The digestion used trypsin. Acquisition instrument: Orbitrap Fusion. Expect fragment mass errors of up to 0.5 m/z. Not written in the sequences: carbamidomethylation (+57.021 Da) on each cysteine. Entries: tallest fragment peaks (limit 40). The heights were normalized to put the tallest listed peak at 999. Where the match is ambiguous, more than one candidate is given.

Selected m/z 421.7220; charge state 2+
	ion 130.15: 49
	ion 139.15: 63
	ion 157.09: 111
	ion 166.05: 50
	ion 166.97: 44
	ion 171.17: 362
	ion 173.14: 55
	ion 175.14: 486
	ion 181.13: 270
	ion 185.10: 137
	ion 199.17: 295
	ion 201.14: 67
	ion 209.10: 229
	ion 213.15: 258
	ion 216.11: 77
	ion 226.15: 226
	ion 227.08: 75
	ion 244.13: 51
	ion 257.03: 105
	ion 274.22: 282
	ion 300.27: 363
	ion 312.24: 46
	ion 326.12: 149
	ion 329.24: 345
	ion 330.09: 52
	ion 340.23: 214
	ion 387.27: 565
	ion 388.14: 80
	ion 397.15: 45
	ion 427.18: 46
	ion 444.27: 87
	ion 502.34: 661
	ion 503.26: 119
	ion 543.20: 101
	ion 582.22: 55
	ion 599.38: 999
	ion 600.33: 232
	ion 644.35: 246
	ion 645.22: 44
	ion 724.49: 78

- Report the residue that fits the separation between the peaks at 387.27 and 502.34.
  Gap: 115.07 | Match: aspartate (D) | Residue mass: 115.03

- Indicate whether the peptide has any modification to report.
  No, none to report.

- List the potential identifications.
  1) ENPDIVR	very high

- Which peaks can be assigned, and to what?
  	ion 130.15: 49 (?)
	ion 139.15: 63 (?)
	ion 157.09: 111 (y_1-H2O)
	ion 166.05: 50 (?)
	ion 166.97: 44 (?)
	ion 171.17: 362 (?)
	ion 173.14: 55 (?)
	ion 175.14: 486 (y_1)
	ion 181.13: 270 (?)
	ion 185.10: 137 (?)
	ion 199.17: 295 (?)
	ion 201.14: 67 (?)
	ion 209.10: 229 (?)
	ion 213.15: 258 (?)
	ion 216.11: 77 (a_2)
	ion 226.15: 226 (b_2-H2O)
	ion 227.08: 75 (?)
	ion 244.13: 51 (b_2)
	ion 257.03: 105 (?)
	ion 274.22: 282 (y_2)
	ion 300.27: 363 (y_5++)
	ion 312.24: 46 (?)
	ion 326.12: 149 (?)
	ion 329.24: 345 (?)
	ion 330.09: 52 (?)
	ion 340.23: 214 (?)
	ion 387.27: 565 (y_3)
	ion 388.14: 80 (y_3 iso1)
	ion 397.15: 45 (?)
	ion 427.18: 46 (?)
	ion 444.27: 87 (?)
	ion 502.34: 661 (y_4)
	ion 503.26: 119 (y_4 iso1)
	ion 543.20: 101 (?)
	ion 582.22: 55 (?)
	ion 599.38: 999 (y_5)
	ion 600.33: 232 (y_5 iso1)
	ion 644.35: 246 (?)
	ion 645.22: 44 (?)
	ion 724.49: 78 (?)

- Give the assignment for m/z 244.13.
  The ion observed at m/z 244.13 is b_2. It represents the first 2 residues (EN), charge 1+.

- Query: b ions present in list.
  b2.